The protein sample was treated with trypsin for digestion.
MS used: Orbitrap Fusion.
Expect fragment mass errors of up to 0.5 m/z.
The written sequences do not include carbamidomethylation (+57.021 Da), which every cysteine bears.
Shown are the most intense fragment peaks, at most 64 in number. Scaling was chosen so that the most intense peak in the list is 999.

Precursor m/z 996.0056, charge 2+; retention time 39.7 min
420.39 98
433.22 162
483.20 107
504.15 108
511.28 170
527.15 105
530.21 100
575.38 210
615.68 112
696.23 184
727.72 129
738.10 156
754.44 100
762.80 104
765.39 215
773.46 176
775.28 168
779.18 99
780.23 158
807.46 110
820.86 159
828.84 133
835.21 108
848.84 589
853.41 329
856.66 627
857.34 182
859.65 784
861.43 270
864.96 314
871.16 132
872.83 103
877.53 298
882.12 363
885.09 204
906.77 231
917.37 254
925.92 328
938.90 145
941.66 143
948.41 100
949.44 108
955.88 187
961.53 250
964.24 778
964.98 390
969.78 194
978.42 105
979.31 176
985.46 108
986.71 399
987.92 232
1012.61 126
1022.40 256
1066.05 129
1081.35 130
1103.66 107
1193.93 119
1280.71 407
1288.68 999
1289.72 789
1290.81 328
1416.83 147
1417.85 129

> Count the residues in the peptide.
Residue count: 19.

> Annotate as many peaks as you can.
420.39: y(4), 979.31: y(9), 1288.68: y(12) +PLV, 1416.83: y(13) +K, 853.41: y(16)²⁺ +M(ox)AA, 882.12: y(17)²⁺ +G, 433.22: b(4), 504.15: b(5) +A, 575.38: b(6) +A, 1012.61: b(10), 961.53: y(9)-H2O, 986.71: prec-H2O²⁺, 1289.72: y(12) iso1, 1417.85: y(13) iso1

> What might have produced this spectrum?
- DLGM(ox)AAKPLVSEEVDSSVK | 99%

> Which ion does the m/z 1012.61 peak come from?
The ion observed at m/z 1012.61 is b(10). It represents the first 10 residues (DLGMAAKPLV), charge 1+.

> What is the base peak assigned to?
The peak at m/z 1288.68 belongs to y(12), i.e. the last 12 residues (PLVSEEVDSSVK), charge 1+.

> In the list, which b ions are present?
b4, b5, b6 and b10.

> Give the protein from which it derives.
Translation initiation factor IF-2, chloroplastic (At1g17220, Q9SHI1), residues 291 to 309; the same sequence is also encoded elsewhere (other genes: 1).